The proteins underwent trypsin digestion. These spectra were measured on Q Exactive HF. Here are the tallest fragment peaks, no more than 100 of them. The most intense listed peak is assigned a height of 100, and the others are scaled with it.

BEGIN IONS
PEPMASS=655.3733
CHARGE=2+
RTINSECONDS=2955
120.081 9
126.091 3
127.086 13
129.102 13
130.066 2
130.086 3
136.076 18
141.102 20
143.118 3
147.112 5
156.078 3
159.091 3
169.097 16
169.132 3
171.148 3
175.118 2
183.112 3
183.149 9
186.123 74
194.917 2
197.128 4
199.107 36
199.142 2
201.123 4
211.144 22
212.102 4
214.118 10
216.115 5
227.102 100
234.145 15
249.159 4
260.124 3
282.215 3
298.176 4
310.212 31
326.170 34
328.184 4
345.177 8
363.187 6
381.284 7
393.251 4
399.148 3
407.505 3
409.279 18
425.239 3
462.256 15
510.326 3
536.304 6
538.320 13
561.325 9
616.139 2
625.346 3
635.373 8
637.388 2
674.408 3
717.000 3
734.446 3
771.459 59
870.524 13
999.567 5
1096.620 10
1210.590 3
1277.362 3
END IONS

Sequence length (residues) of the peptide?
12 residues in total.

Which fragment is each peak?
{"y1 +K": 147.112, "y2 +S": 234.145, "y3 +E": 363.187, "y4 +V": 462.256, "y5 +V": 561.325, "y6 +L": 674.408, "y7 +P": 771.459, "y8 +V": 870.524, "y9 +E": 999.567, "y10 +P": 1096.620, "b2 +NV": 214.118, "y1-H2O": 129.102, "y1-NH3": 130.086, "y3-H2O": 345.177, "a2": 186.123, "internal VPL": 310.212, "internal VPE": 326.170, "internal VVE": 328.184, "internal VPLV": 409.279, "internal VPEV": 425.239, "internal PEVPL": 536.304, "internal PLVVE": 538.320, "internal PEVPLV": 635.373}

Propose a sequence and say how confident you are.
1. NVPEVPLVVESK, probability 99%

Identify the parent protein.
60S ribosomal protein L4-B (Aud_006510, A0A8H3PB56, Aspergillus udagawae), residues 145 to 156 (not unique: other genes encoding it, 3).

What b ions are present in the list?
b2.

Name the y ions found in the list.
y1, y2, y3, y4, y5, y6, y7, y8, y9 and y10.